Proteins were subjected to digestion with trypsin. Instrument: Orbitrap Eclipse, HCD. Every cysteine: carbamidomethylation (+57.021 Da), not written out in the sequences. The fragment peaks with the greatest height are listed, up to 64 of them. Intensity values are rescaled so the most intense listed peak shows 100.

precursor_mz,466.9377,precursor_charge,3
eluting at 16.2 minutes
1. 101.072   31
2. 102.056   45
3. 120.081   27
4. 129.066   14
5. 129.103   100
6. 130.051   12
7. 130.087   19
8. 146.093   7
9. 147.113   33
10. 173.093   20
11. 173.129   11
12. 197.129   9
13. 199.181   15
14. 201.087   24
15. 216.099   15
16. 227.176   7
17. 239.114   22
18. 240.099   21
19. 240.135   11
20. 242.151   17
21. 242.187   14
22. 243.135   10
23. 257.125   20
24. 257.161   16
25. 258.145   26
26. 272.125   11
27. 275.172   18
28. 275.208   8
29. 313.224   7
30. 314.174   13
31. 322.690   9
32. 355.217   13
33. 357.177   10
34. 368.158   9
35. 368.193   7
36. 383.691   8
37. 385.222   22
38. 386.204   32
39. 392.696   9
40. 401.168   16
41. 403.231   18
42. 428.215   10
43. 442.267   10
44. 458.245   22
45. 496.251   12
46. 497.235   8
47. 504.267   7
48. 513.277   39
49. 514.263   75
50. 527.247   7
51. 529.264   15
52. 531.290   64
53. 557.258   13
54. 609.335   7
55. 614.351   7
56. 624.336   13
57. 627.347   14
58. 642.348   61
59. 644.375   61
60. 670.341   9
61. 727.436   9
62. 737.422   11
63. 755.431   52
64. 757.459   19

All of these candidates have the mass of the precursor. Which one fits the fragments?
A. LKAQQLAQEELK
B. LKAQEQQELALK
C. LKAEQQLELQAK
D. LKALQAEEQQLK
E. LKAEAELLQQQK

The answer is E, LKAEAELLQQQK.

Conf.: 0.99
Labelled peaks: y1-H2O = 129.103 | y4-NH3 = 514.263 | y4 = 531.290 | y5 = 644.375 | b6 = 642.348 | b7 = 755.431 | imm(E) = 102.056 | y4-H2O = 513.277 | y1 = 147.113 | y3-NH3 = 386.204 | imm(Q) = 101.072 | y2-NH3 = 258.145 | int(AE) = 201.087 | y3-H2O = 385.222 | int(QQ) = 257.125 | int(AE-CO) = 173.093 | y6 = 757.459 | y1-NH3 = 130.087 | y3 = 403.231 | y2 = 275.172 | int(LQ) = 242.151 | int(AEAE) = 401.168 | y2-H2O = 257.161 | int(LL-CO) = 199.181 | y5-NH3 = 627.347 | b2 = 242.187 | b6-H2O = 624.336 | y5-NH3(2+) = 314.174 | b7-H2O = 737.422 | int(AEA) = 272.125 | int(EL) = 243.135 | b4 = 442.267 | a7 = 727.436 | y5(2+) = 322.690 | b3 = 313.224 | a6 = 614.351 | int(LL) = 227.176